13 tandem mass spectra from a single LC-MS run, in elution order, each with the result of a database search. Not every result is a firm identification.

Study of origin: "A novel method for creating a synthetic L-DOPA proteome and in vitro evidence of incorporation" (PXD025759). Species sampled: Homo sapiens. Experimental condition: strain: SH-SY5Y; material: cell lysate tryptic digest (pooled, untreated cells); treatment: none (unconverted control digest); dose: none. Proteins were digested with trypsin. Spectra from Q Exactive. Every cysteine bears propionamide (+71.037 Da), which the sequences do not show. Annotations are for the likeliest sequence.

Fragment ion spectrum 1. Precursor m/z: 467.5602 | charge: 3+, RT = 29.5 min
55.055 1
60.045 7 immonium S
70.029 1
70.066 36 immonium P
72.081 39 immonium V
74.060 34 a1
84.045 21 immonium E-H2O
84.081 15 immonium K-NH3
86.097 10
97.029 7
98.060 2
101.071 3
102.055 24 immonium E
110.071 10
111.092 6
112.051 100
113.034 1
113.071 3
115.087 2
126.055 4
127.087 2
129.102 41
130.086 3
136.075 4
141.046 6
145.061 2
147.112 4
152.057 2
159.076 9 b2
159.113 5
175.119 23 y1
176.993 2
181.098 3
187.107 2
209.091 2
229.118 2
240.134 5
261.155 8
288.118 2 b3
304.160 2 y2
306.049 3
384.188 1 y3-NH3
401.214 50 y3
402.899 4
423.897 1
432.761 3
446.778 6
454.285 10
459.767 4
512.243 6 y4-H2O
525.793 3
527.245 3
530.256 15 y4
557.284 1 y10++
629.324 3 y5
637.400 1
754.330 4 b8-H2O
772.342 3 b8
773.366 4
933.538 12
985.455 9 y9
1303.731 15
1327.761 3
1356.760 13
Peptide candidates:
* TGEKPN[Deamidated]GSVEPER, probability 0.95
PTMs: deamidation on N6 | Calculated mass: 1399.6579 Da | Protein's organism: Homo sapiens | Residues the ladder does not order: T1-G2, P5-S8

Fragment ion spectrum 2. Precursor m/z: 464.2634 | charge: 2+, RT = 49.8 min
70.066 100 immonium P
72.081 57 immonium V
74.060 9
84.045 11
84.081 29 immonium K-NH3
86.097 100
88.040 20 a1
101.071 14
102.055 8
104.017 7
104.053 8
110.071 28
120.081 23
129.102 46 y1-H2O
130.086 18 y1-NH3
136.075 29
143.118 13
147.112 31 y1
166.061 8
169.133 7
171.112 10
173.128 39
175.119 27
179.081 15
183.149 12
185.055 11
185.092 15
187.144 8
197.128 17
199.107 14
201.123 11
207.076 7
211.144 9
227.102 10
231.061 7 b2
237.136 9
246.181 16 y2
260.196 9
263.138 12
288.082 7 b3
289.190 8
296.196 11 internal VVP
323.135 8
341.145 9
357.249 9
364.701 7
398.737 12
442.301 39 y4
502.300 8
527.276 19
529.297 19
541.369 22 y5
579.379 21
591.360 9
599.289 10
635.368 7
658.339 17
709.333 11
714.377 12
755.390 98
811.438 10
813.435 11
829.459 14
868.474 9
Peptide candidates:
* DN[Deamidated]GVVPVVK, probability 0.80
* anything else, probability 0.20

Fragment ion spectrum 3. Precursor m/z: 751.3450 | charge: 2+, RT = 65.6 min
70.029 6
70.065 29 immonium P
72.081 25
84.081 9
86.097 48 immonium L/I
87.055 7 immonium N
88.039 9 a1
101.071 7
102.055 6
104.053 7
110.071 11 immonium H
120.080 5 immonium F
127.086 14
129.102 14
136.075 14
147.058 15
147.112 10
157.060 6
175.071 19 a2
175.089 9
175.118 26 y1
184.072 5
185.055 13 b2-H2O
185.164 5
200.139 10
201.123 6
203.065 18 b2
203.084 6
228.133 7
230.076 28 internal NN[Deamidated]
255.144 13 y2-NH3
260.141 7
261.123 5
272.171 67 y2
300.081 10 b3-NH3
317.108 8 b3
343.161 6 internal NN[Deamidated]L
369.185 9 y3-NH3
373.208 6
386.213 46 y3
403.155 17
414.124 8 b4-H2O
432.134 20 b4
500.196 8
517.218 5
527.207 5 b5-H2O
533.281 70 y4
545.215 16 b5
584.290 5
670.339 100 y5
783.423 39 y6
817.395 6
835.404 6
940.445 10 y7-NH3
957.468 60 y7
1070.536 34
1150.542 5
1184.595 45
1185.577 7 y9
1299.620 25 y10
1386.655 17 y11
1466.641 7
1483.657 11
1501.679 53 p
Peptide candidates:
* DSNN[Deamidated]LCLHFNPR, probability 0.55
* DSN[Deamidated]NLCLHFNPR, probability 0.45
Protein's organism: Homo sapiens

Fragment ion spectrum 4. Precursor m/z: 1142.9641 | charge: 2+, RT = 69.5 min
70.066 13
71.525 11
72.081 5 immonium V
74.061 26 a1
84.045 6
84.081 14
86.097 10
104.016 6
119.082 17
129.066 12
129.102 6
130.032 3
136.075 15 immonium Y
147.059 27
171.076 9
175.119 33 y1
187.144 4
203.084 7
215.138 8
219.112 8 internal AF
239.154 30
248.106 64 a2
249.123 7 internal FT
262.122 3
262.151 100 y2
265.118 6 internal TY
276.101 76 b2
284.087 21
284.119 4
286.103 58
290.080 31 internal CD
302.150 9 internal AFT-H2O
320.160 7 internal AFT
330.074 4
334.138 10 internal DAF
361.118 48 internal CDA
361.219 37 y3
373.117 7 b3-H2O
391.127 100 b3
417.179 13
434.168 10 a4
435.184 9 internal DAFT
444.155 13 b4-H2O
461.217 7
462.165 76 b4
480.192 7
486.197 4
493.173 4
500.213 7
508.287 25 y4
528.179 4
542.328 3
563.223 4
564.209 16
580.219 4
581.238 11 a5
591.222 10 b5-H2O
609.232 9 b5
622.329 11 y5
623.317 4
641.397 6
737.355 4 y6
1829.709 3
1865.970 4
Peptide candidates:
* TCDAFTYTGCGGNDN[Deamidated]NFVSR, probability 0.70
* TCDAFTYTGCGGNDNN[Deamidated]FVSR, probability 0.15
Protein's organism: Homo sapiens

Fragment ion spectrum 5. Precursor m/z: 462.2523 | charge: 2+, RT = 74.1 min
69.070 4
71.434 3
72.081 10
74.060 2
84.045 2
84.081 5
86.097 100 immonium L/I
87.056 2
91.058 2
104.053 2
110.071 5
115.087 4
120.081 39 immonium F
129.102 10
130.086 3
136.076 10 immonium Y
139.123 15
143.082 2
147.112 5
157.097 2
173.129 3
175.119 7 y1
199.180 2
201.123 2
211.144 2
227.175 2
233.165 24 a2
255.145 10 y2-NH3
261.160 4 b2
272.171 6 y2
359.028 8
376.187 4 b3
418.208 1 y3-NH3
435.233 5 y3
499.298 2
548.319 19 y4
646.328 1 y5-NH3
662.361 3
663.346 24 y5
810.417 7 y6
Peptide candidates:
* IFN[Deamidated]LYPR, probability 0.99
PTMs: deamidation on N3 | Calculated mass: 922.4913 Da | Residues the ladder does not order: none

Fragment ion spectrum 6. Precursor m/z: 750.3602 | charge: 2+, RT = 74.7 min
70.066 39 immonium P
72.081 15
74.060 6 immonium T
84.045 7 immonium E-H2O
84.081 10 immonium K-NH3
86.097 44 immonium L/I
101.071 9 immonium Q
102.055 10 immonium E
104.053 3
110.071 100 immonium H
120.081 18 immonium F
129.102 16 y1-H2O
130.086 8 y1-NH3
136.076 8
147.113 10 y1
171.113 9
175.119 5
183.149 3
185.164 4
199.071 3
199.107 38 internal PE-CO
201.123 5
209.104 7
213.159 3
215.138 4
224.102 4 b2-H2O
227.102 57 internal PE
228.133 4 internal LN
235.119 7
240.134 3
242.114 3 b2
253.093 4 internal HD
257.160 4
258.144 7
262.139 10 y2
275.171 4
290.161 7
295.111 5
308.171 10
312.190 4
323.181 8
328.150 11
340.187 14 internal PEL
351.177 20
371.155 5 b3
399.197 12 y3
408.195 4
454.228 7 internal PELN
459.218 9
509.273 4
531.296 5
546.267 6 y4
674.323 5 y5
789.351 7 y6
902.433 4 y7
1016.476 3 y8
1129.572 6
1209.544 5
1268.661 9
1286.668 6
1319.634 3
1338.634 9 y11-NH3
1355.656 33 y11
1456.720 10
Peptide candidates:
* [Carbamyl]-TPELNLDQFHDK, probability 0.90
PTMs: carbamylation on the N-terminus | Calculated mass: 1498.7052 Da | Protein's organism: Homo sapiens | Residues the ladder does not order: none

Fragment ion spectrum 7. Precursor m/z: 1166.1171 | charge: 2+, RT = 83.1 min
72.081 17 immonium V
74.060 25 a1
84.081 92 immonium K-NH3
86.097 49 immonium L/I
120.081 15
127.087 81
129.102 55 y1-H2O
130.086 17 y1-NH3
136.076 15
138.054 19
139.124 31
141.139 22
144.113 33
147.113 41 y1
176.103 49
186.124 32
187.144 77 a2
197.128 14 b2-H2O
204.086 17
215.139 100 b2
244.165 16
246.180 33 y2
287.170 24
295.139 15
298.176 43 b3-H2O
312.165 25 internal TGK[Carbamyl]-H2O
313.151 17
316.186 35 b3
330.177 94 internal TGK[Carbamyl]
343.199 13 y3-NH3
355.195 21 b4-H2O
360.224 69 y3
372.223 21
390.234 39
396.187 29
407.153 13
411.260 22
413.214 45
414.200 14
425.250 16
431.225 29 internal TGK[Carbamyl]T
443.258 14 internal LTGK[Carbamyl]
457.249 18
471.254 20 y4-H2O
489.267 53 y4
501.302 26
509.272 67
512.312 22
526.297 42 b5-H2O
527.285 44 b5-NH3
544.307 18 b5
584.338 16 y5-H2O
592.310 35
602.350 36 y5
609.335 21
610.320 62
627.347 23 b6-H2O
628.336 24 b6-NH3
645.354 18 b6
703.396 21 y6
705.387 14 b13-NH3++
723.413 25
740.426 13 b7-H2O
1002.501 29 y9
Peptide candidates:
* TLTGK[Carbamyl]TITLEVEPSDTIENVK, probability 0.90
PTMs: carbamylation on K5 | Calculated mass: 2330.2217 Da | Residues the ladder does not order: T1-L2, G4-K5, I7-E12, P13-D15

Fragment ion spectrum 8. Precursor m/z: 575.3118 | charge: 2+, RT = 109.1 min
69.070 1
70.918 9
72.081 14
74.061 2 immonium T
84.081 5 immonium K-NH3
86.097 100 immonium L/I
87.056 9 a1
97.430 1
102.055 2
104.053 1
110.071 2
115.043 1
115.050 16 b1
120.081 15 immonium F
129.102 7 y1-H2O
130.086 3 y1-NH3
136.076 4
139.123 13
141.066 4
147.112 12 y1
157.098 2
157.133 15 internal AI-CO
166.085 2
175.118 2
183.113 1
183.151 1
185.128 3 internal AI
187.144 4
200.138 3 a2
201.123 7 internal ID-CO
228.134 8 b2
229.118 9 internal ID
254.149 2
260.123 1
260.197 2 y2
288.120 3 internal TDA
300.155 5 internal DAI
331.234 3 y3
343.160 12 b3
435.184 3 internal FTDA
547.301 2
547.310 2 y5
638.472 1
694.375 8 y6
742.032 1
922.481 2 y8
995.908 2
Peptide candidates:
* [Carbamyl]-AIDLFTDAIK, probability 0.90
PTMs: carbamylation on the N-terminus | Calculated mass: 1148.6077 Da | Residues the ladder does not order: T6-D7

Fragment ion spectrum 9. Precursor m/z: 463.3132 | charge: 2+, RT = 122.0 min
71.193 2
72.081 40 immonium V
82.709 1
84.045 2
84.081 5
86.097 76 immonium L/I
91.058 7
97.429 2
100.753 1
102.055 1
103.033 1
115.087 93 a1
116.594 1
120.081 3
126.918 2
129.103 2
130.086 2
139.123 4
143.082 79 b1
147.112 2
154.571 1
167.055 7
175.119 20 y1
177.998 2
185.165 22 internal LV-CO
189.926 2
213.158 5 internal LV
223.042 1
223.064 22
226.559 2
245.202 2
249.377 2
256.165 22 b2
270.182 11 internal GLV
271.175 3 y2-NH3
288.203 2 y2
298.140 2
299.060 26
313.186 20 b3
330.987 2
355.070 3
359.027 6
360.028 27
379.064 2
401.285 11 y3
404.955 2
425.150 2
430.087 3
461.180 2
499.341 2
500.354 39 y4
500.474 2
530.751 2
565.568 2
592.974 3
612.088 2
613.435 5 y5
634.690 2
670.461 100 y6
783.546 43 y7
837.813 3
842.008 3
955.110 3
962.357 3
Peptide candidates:
* [Carbamyl]-VLGLVLLR, probability 0.90
PTMs: carbamylation on the N-terminus | Calculated mass: 924.6120 Da | Residues the ladder does not order: none

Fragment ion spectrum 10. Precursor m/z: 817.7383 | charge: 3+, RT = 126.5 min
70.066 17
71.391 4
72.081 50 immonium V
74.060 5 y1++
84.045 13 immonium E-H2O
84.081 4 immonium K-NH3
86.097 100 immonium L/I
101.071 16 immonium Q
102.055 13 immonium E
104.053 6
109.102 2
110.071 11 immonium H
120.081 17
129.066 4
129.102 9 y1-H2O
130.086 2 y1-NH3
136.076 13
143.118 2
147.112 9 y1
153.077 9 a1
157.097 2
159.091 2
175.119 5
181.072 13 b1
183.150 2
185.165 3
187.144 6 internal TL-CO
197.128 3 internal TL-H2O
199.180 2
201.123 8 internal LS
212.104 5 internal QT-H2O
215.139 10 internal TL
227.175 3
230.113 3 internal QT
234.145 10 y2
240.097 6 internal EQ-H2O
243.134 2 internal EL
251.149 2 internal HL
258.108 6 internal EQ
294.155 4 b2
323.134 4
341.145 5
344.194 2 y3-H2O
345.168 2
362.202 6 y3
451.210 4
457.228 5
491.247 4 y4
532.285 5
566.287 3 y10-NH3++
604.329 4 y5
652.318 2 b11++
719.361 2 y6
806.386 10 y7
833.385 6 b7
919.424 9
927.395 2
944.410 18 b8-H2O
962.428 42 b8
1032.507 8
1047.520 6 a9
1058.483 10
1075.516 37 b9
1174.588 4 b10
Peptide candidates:
* [Carbamyl]-HLSDHLSELVEQTLSDLEQSK, probability 0.90
PTMs: carbamylation on the N-terminus | Calculated mass: 2450.1925 Da | Protein's organism: Homo sapiens | Residues the ladder does not order: S3-S7, Q12-L14

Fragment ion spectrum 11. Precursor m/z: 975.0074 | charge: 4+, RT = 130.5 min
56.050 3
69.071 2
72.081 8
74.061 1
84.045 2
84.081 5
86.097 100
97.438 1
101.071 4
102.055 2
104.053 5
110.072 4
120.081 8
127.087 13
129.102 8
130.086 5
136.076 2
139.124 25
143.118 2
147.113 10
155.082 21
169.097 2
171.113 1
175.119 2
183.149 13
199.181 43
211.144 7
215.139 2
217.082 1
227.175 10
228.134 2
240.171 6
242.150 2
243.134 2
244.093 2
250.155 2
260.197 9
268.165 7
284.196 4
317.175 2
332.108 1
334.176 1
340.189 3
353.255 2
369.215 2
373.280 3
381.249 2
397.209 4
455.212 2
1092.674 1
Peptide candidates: unknown

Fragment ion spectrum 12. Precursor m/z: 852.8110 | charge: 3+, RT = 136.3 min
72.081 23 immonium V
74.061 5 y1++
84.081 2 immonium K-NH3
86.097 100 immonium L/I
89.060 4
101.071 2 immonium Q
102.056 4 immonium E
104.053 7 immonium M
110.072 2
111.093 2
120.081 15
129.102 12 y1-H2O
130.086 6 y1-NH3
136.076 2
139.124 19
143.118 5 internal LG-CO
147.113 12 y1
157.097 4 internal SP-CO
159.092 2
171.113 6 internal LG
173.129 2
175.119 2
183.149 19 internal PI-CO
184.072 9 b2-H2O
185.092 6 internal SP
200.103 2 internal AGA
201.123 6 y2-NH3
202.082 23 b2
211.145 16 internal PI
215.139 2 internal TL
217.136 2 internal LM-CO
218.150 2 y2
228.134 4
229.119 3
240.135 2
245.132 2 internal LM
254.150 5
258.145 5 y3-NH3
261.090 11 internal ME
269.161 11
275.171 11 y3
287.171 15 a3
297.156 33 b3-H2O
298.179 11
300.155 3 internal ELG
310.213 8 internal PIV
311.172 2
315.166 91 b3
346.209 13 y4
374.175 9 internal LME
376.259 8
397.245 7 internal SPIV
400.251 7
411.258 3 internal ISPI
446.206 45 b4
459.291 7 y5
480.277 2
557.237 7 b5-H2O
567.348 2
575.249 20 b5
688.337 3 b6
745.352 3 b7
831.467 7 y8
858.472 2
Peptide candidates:
* [Carbamyl]-GTLMELGISPIVTSGLIMQLLAGAK, probability 0.90
PTMs: carbamylation on the N-terminus | Calculated mass: 2555.4067 Da | Residues the ladder does not order: G1-T2, I8-I17, M18-L20

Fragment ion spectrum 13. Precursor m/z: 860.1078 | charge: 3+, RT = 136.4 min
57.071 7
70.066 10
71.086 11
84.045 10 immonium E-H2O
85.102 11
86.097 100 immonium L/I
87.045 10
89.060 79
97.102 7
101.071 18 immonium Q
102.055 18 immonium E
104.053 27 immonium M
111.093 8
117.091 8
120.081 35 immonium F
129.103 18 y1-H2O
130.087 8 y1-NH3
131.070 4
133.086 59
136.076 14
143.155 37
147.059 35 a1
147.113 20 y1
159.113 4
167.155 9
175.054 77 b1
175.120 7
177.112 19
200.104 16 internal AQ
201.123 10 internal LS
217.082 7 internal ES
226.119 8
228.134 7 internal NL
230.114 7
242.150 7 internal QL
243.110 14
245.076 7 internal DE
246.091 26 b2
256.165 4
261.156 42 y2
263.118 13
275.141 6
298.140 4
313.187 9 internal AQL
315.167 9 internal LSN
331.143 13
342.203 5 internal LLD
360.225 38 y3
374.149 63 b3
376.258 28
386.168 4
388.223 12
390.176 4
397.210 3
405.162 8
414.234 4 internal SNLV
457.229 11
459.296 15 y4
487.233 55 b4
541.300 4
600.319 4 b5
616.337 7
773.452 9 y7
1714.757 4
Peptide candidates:
* [Carbamyl]-MAQLLDLSVDESEAFLSNLVVNK, probability 0.40
* anything else, probability 0.60